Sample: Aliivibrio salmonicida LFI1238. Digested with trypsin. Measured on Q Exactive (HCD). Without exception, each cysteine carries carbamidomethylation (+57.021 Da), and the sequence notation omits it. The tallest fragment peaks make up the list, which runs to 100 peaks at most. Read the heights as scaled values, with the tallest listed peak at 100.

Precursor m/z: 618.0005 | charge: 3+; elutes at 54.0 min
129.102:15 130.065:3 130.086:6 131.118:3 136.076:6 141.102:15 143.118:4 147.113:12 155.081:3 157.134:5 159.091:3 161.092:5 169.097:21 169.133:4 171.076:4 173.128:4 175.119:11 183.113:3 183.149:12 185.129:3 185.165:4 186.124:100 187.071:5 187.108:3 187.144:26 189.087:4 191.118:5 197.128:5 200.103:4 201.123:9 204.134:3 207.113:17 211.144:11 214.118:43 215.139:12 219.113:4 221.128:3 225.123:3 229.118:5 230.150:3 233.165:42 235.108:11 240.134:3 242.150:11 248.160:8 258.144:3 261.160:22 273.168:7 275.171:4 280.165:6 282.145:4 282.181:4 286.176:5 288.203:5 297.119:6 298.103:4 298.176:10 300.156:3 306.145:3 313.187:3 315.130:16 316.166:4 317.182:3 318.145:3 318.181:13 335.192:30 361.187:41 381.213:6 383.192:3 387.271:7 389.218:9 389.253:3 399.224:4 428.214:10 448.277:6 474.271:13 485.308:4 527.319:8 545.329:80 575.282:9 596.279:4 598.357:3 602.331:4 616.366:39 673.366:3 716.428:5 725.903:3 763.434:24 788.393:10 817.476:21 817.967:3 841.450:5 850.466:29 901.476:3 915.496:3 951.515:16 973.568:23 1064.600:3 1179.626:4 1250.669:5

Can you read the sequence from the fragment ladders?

The precursor m/z of 618.0005 at charge 3+ translates to a neutral mass of 1850.980 Da.

y ladder (C-terminus first), start = water + proton (19.018):
y1 147.113: +128.095 = K
y2 248.160: +101.047 = T
y3 335.192: +87.032 = S
y4 448.277: +113.085 = L/I
y5 545.329: +97.052 = P
y6 616.366: +71.037 = A
y7 763.434: +147.068 = F
y8 850.466: +87.032 = S
y9 951.515: +101.049 = T
y10 1064.600: +113.085 = L/I
y11 1179.626: +115.026 = D
y12 1250.669: +71.043 = A
Final y -> MH+: 601.32 = unidentified residues

With a proton (1.007) as the starting point, the b ladder from the N-terminus reads:
b2 214.118: +213.111 = a gap that fits G + R, or N + V (order open)
b3 361.187: +147.069 = F
b4 474.271: +113.084 = L/I
b5 602.331: +128.060 = Q
b6 673.366: +71.035 = A
b7 788.393: +115.027 = D
b8 901.476: +113.083 = L/I

These singly charged ions give only part of the sequence: (213.111 Da)FLQADLTSFAPLSTK. Each L may be isoleucine.

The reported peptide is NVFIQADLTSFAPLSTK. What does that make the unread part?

213.111: NV, 213.111 by calculation
Whole peptide: calculated 1850.978 Da, measured 1850.980.

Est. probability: 99%
Identified fragments: 147.113 is y1; 248.160 is y2; 335.192 is y3; 448.277 is y4; 545.329 is y5; 273.168 is y5++; 616.366 is y6; 763.434 is y7; 850.466 is y8; 951.515 is y9; 1064.600 is y10; 1179.626 is y11; 1250.669 is y12; 214.118 is b2; 361.187 is b3; 474.271 is b4; 602.331 is b5; 673.366 is b6; 788.393 is b7; 901.476 is b8; 129.102 is y1-H2O; 130.086 is y1-NH3; 230.150 is y2-H2O; 317.182 is y3-H2O; 527.319 is y5-H2O; 598.357 is y6-H2O; 186.124 is a2; 141.102 is AP-CO internal; 161.092 is TS-CO internal; 169.097 is AP internal; 171.076 is TS-H2O internal; 173.128 is LS-CO internal; 183.113 is LS-H2O internal; 183.149 is PL-CO internal; 187.071 is AD internal; 187.144 is LT-CO internal; 189.087 is TS internal; 191.118 is FA-CO internal; 197.128 is LT-H2O internal; 200.103 is QA internal; 201.123 is LS internal; 207.113 is SF-CO internal; 211.144 is PL internal; 215.139 is LT internal; 219.113 is FA internal; 229.118 is DL internal; 233.165 is FI-CO internal; 235.108 is SF internal; 242.150 is IQ internal; 261.160 is FI internal; 280.165 is PLS-H2O internal; 282.181 is APL internal; 298.176 is PLS internal; 300.156 is ADL internal; 306.145 is SFA internal; 313.187 is IQA internal; 315.130 is QAD internal; 316.166 is FAP internal; 389.218 is FIQ internal; 399.224 is PLST internal; 428.214 is IQAD internal